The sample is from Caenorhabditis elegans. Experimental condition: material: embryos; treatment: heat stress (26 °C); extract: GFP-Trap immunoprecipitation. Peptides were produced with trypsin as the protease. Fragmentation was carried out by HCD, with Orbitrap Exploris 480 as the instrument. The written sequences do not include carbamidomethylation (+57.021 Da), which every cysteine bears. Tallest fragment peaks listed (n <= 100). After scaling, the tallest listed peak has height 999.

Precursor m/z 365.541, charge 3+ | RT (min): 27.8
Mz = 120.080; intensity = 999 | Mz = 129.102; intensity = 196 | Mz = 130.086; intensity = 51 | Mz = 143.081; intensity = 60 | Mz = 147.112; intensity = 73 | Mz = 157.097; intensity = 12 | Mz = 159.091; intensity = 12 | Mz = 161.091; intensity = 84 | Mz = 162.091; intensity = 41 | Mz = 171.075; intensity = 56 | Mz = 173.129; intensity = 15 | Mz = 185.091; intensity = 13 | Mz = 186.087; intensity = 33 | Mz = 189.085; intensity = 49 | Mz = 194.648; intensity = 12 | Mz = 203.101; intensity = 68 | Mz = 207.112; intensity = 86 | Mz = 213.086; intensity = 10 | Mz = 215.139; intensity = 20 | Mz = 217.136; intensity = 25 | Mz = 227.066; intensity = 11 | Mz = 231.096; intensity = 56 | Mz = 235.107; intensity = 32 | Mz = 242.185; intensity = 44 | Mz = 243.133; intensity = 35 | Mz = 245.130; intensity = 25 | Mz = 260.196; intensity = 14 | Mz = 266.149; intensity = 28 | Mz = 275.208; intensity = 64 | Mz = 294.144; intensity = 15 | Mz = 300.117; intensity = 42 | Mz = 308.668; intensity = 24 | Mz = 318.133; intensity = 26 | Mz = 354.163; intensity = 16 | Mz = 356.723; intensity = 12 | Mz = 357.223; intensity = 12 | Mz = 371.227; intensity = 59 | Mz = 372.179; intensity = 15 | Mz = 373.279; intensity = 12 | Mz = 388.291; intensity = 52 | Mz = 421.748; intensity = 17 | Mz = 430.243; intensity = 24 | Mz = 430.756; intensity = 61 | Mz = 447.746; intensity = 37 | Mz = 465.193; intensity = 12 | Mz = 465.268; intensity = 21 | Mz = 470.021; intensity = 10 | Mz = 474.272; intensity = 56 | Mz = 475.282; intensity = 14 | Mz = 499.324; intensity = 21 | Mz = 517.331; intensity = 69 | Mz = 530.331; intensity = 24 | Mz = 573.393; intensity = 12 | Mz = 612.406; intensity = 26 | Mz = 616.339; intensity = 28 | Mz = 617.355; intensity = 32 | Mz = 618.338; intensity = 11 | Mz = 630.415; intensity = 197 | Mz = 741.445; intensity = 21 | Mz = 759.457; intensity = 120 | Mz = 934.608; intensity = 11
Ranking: {"FSTELELKK": 0.99}
Calculated monoisotopic mass: 1093.6019 Da
Source protein: Kinetochore-associated protein rod-1 (rod-1, Q20849)
Position in protein: 1785-1793
Organism: Caenorhabditis elegans
Annotated peaks:
120.080,Imm-F
129.102,y1-H2O
130.086,y1-NH3
147.112,y1
161.091,ST-CO internal
171.075,ST-H2O internal
189.085,ST internal
194.648,y3++
203.101,TE-CO internal
207.112,a2
213.086,TE-H2O internal
215.139,EL-CO internal
231.096,TE internal
235.107,b2
242.185,LK internal
243.133,EL internal
275.208,y2
371.227,y6-H2O++
388.291,y3
421.748,y7-H2O++
430.756,y7++
465.193,b4
465.268,y8-H2O++
474.272,y8++
499.324,y4-H2O
517.331,y4
612.406,y5-H2O
630.415,y5
741.445,y6-H2O
759.457,y6